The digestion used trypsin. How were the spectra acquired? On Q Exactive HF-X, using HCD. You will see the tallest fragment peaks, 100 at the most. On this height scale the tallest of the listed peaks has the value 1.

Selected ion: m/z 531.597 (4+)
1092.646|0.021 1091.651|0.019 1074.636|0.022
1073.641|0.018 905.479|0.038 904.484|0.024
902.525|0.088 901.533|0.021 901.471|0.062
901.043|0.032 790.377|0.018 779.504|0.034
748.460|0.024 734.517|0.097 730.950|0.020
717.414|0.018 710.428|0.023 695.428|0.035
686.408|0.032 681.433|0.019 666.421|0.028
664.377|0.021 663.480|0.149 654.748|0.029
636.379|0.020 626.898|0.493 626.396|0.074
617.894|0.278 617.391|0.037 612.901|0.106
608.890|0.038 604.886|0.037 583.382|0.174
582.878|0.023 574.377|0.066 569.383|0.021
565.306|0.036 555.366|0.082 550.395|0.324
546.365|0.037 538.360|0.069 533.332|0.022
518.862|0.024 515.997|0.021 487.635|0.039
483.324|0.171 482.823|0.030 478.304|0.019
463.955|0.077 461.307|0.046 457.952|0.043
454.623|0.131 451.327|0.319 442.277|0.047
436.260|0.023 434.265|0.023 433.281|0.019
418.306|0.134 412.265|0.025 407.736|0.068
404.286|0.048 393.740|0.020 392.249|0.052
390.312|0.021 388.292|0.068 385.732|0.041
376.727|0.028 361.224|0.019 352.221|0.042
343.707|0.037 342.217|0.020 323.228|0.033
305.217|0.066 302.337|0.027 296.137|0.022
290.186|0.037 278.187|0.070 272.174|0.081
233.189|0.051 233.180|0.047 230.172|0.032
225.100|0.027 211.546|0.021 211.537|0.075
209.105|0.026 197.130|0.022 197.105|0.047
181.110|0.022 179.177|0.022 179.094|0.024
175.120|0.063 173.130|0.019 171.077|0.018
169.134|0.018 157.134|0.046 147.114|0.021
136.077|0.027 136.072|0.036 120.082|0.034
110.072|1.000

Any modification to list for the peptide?
Yes, the peptide has a TMTpro tag on the N-terminus, a TMTpro tag on K3 and a TMTpro tag on K11.

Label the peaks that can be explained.
110.072 = Imm-H, 181.110 = int. HA-CO, 197.105 = int. SH-CO, 209.105 = int. HA, 225.100 = int. SH, 296.137 = int. SHA, 305.217 = whole tag, 404.286 = b1, 451.327 = y1, 463.955 = b7+++, 483.324 = b3++, 487.635 = b8+++, 533.332 = b2, 550.395 = y2, 574.377 = b5-H2O++, 583.382 = b5++, 617.894 = b6-H2O++, 626.898 = b6++, 663.480 = y3, 695.428 = b7++, 730.950 = b8++, 734.517 = y4

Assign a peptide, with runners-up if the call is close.
(+304.21)-VEK(+304.21)VTSHAIVK(+304.21)
Posterior probability: 99%
Alternative assignments: n/a

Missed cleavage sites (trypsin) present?
n = 1; after K3.